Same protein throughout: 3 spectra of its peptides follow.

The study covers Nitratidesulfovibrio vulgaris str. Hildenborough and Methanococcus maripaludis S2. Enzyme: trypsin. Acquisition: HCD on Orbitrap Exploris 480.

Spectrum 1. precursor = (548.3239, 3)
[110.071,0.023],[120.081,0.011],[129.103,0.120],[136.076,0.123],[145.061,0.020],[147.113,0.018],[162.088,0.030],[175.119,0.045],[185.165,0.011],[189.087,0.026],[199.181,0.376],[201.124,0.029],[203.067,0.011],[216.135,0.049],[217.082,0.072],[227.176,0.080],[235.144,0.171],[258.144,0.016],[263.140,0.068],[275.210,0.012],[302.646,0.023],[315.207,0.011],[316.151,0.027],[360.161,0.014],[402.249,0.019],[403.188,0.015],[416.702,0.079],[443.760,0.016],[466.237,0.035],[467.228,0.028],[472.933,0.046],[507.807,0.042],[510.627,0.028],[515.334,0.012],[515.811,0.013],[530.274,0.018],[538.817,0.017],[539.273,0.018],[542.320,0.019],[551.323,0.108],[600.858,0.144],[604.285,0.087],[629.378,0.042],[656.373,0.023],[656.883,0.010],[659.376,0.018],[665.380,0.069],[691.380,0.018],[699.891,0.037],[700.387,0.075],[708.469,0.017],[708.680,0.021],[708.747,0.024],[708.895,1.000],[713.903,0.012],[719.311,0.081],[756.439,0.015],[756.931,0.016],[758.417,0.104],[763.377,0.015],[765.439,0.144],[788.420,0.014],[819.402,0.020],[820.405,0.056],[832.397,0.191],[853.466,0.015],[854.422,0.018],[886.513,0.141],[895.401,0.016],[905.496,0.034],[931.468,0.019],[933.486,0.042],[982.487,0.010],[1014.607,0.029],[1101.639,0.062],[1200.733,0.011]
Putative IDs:
  LISEVSKKENLNIR (prob. 99%)
Fragment assignments: y1 (175.119) | int. SE-CO (189.087) | a2 (199.181) | int. IS (201.124) | int. SK (216.135) | int. SE (217.082) | b2 (227.176) | int. KE (258.144) | int. SEV (316.151) | y3 (402.249) | y7^2 (443.760) | y12^3 (472.933) | y8^2 (507.807) | y13^3 (510.627) | y4 (515.334) | b5 (542.320) | y9^2 (551.323) | y10^2 (600.858) | y5 (629.378) | y11-H2O^2 (656.373) | y11^2 (665.380) | y12-H2O^2 (699.891) | y12-NH3^2 (700.387) | y12^2 (708.895) | y13-H2O^2 (756.439) | y13-NH3^2 (756.931) | y6 (758.417) | y13^2 (765.439) | y7 (886.513) | y8 (1014.607) | y9 (1101.639)
Another precursor seems to contribute: YVLDHYER (2+, m/z 547.77): b2 (263.140) | y3 (467.228) | y4 (604.285) | y5 (719.311) | y6 (832.397) | y7 (931.468)

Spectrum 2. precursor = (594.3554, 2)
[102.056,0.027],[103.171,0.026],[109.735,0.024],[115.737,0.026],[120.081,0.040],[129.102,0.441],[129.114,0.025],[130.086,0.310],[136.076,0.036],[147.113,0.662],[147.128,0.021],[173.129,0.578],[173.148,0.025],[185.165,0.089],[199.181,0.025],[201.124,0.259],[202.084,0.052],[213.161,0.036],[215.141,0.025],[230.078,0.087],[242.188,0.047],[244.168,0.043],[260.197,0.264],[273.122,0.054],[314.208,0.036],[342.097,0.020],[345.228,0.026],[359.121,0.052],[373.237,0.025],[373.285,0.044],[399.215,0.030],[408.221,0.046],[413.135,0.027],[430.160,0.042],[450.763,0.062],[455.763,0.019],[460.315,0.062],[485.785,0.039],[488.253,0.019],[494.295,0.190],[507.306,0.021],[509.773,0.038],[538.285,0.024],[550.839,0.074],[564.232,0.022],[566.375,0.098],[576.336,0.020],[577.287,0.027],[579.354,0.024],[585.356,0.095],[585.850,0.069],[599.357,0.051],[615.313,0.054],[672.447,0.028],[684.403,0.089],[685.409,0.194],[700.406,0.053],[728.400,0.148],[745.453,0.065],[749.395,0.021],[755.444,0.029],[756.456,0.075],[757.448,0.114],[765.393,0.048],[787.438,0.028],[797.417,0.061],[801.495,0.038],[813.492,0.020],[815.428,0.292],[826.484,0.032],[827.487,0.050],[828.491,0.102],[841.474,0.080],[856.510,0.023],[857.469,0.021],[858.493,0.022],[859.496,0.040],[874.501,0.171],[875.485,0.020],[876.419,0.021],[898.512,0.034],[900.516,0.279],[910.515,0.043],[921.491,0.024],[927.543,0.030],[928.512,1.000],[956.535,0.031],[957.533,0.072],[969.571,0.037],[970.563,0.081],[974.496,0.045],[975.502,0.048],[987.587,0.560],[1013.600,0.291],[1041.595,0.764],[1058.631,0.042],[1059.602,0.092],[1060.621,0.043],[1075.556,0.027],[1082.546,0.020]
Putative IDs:
  SILERESLLK (prob. 99%)
Fragment assignments: E immonium (102.056) | y1-H2O (129.102) | R immonium (129.114) | y1-NH3 (130.086) | y1 (147.113) | a2 (173.129) | b2 (201.124) | y2-H2O (242.188) | y2 (260.197) | b3 (314.208) | y6^2 (373.237) | y3 (373.285) | b7-H2O^2 (399.215) | b7^2 (408.221) | y4 (460.315) | y8-NH3^2 (485.785) | y8^2 (494.295) | y9^2 (550.839) | prec-H2O^2 (585.356) | b5 (599.357) | b6 (728.400) | y6 (745.453) | a7 (787.438) | b7-H2O (797.417) | b7 (815.428) | y7-NH3 (857.469) | y7 (874.501) | a8 (900.516) | b8 (928.512) | y8-H2O (969.571) | y8-NH3 (970.563) | y8 (987.587) | a9 (1013.600) | b9 (1041.595)

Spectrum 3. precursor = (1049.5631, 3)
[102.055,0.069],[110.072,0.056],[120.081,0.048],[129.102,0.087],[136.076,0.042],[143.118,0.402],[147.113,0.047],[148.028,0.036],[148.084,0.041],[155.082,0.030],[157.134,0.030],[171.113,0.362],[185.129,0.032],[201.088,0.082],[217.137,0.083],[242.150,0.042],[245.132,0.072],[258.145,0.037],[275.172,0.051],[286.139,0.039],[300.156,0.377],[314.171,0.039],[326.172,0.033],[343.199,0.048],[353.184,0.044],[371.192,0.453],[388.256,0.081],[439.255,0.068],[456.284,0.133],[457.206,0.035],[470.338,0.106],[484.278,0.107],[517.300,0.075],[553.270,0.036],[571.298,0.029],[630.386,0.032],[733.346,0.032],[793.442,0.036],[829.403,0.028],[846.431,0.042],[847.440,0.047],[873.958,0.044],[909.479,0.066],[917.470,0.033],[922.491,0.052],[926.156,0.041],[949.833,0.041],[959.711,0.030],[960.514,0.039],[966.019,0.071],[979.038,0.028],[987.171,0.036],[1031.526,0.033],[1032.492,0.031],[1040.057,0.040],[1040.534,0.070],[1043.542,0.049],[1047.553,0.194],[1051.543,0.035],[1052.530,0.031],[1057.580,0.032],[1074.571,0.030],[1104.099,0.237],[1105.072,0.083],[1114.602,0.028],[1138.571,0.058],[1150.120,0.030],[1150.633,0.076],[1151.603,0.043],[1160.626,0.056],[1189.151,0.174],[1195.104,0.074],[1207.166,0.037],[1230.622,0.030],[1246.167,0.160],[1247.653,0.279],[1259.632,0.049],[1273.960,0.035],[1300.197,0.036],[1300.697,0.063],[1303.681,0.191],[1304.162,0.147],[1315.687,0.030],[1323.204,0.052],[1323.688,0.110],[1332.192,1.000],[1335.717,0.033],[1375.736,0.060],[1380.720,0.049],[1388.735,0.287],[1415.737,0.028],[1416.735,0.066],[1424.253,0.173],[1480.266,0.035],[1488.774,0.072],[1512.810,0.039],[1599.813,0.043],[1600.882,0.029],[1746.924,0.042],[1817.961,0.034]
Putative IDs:
  GIEALGDNGILYLAFSHKPVEEYIELQK (prob. 90%)
Fragment assignments: E immonium (102.055) | H immonium (110.072) | F immonium (120.081) | y1-H2O (129.102) | Y immonium (136.076) | a2 (143.118) | y1 (147.113) | int. AL-CO (157.134) | b2 (171.113) | int. AL (185.129) | int. EA (201.088) | int. LQ (242.150) | y2-NH3 (258.145) | y2 (275.172) | int. LGD (286.139) | b3 (300.156) | int. IEA (314.171) | int. PVE (326.172) | a4 (343.199) | b4-H2O (353.184) | b4 (371.192) | y3 (388.256) | a5 (456.284) | b5 (484.278) | y4 (517.300) | y5 (630.386) | y6 (793.442) | y14^2 (873.958) | y15^2 (909.479) | y7 (922.491) | y25^3 (949.833) | y16^2 (966.019) | b20-NH3^2 (1040.057) | prec-H2O^3 (1043.542) | y17^2 (1047.553) | y18^2 (1104.099) | y19^2 (1160.626) | y20^2 (1189.151) | y10-NH3 (1230.622) | y21^2 (1246.167) | y10 (1247.653) | y22^2 (1303.681) | b24^2 (1315.687) | y23-NH3^2 (1323.688) | y23^2 (1332.192) | y24^2 (1388.735) | y25-NH3^2 (1415.737) | y25^2 (1424.253) | y26-NH3^2 (1480.266) | y26^2 (1488.774) | y12 (1512.810) | y14 (1746.924) | y15 (1817.961)

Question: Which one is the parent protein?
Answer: N(4)-bis(aminopropyl)spermidine synthase C-terminal domain-containing protein (MMP1657, Q6LWQ1, Methanococcus maripaludis).

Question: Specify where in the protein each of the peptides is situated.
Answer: SILERESLLK (73-82), LISEVSKKENLNIR (209-222), GIEALGDNGILYLAFSHKPVEEYIELQK (261-288).

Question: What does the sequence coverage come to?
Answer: Of 390 residues, they cover 52 (13%).